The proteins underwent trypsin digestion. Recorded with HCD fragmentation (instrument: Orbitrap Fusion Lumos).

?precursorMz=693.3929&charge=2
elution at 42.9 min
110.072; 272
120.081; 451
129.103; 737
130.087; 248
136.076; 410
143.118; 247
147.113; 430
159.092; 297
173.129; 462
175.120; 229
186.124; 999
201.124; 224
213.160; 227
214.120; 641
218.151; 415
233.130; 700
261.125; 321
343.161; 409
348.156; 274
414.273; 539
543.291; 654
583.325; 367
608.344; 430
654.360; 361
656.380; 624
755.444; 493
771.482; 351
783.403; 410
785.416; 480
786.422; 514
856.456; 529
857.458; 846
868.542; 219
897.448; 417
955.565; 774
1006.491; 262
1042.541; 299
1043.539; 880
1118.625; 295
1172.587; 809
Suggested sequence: GLPYSIVNQPLGK
Estimated probability: 0.99
PTMs: none
Chemical formula: C64H104N16O18
Calculated monoisotopic mass: 1384.7715 Da
Precursor error: -0.1 ppm
Matched intensity: 36%
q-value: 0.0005
Precursor neutral mass: 1384.771 Da
Fragment annotation:
110.072; 272 "?"
120.081; 451 "?"
129.103; 737 "y1-H2O"
130.087; 248 "y1-NH3"
136.076; 410 "immonium Y"
143.118; 247 "a2"
147.113; 430 "y1"
159.092; 297 "?"
173.129; 462 "?"
175.120; 229 "?"
186.124; 999 "y2-H2O"
201.124; 224 "?"
213.160; 227 "?"
214.120; 641 "?"
218.151; 415 "?"
233.130; 700 "?"
261.125; 321 "?"
343.161; 409 "?"
348.156; 274 "PYS internal"
414.273; 539 "y4"
543.291; 654 "?"
583.325; 367 "?"
608.344; 430 "y11^2+"
654.360; 361 "?"
656.380; 624 "y6"
755.444; 493 "y7"
771.482; 351 "?"
783.403; 410 "?"
785.416; 480 "?"
786.422; 514 "?"
856.456; 529 "?"
857.458; 846 "?"
868.542; 219 "y8"
897.448; 417 "?"
955.565; 774 "y9"
1006.491; 262 "?"
1042.541; 299 "?"
1043.539; 880 "?"
1118.625; 295 "y10"
1172.587; 809 "?"